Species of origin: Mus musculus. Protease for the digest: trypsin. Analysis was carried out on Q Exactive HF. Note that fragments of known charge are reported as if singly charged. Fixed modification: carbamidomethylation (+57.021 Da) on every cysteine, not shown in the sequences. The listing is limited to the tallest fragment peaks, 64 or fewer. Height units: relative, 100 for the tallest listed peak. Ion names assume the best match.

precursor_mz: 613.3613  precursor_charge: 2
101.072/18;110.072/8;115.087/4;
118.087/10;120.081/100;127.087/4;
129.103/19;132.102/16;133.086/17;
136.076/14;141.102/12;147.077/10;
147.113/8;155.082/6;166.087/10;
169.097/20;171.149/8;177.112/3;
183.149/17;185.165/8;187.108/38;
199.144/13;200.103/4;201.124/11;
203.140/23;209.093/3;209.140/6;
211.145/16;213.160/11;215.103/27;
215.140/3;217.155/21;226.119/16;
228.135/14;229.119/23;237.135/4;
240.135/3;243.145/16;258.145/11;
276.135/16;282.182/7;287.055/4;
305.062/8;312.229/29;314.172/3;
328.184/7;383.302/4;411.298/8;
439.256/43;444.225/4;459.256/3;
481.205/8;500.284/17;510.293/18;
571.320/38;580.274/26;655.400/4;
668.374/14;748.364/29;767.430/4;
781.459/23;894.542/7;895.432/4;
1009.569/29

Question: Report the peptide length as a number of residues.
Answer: 12 residues in total.

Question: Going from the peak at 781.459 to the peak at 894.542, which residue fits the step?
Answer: A difference of 113.083 is observed; it matches leucine or isoleucine (L/I), residue mass 113.084.

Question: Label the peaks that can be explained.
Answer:
m/z 118.087: y_1 +V
m/z 217.155: y_2 +V
m/z 655.400: y_6
m/z 243.145: b_2 +NK
m/z 500.284: b_5 +TGV
m/z 571.320: b_6 +A
m/z 668.374: b_7 +P
m/z 781.459: b_8 +I
m/z 894.542: b_9 +I
m/z 1009.569: b_10 +D
m/z 199.144: y_2-H2O
m/z 314.172: y_3-H2O
m/z 226.119: b_2-NH3
m/z 228.135: internal-GVA
m/z 240.135: internal-TGV-H2O
m/z 258.145: internal-TGV
m/z 282.182: internal-API
m/z 328.184: internal-IDV
m/z 439.256: internal-PIID

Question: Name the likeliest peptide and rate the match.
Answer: NKTGVAPIIDVV
Posterior probability: 0.99

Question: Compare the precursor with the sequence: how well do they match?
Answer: The calculated m/z comes out at 613.3612, for an error of +0.2 ppm.